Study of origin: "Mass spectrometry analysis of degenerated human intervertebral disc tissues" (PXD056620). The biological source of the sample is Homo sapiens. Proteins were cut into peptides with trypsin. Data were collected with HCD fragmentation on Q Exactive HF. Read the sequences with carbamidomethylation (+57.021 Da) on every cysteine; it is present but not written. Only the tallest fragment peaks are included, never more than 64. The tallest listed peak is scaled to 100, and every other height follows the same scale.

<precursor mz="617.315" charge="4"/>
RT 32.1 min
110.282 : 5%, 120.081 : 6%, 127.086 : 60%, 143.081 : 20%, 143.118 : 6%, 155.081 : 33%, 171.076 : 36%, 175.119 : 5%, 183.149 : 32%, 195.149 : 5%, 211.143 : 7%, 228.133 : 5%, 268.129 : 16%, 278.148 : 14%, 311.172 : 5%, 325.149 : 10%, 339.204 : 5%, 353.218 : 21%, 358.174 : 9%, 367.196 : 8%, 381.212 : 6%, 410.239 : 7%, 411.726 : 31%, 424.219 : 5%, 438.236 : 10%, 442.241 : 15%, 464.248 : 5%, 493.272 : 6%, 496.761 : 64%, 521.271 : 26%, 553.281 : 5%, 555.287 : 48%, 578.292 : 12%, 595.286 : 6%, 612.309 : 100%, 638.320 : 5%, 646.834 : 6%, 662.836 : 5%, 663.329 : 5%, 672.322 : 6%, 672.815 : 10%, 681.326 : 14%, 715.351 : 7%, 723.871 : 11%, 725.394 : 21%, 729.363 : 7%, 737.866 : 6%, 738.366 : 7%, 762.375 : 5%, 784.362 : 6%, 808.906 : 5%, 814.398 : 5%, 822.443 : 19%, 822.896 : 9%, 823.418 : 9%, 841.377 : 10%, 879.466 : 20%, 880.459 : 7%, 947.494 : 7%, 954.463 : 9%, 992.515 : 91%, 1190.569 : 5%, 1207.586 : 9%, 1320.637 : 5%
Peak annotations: 175.119 y1 +R; 442.241 y4 +P[Oxidation]GP; 555.287 y5 +P[Oxidation]; 278.148 y5 2+; 612.309 y6 +G; 725.394 y7 +I; 822.443 y8 +P; 411.726 y8 2+; 879.466 y9 +G; 992.515 y10 +P[Oxidation]; 496.761 y10 2+; 155.081 b2 +GP; 268.129 b3 +P[Oxidation]; 325.149 b4 +G; 521.271 b6 +PV; 578.292 b7 +G; 762.375 b9 +PS; 947.494 b11 +GK; 1190.569 b14 +DGA; 681.326 b16 2+ +NG; 737.866 b17 2+ +I; 822.896 b19 2+ +P[Oxidation]G; 595.286 y6-NH3; 672.322 b16-H2O 2+; 672.815 b16-NH3 2+; 127.086 a2; 143.081 P[Oxidation]G-CO internal; 171.076 P[Oxidation]G internal; 183.149 PI-CO internal; 211.143 PI internal; 311.172 GPVG internal; 358.174 GKDG internal; 367.196 P[Oxidation]GPV internal; 381.212 IP[Oxidation]GP internal; 424.219 P[Oxidation]GPVG internal; 438.236 PVGPS internal; 464.248 PP[Oxidation]GPV internal; 738.366 b17 2+ iso1
Likeliest peptide: GPP[Oxidation]GPVGPSGKDGANGIP[Oxidation]GPIGP[Oxidation]P[Oxidation]GPR [65%]; something else [35%]
Precursor neutral mass: 2465.231 Da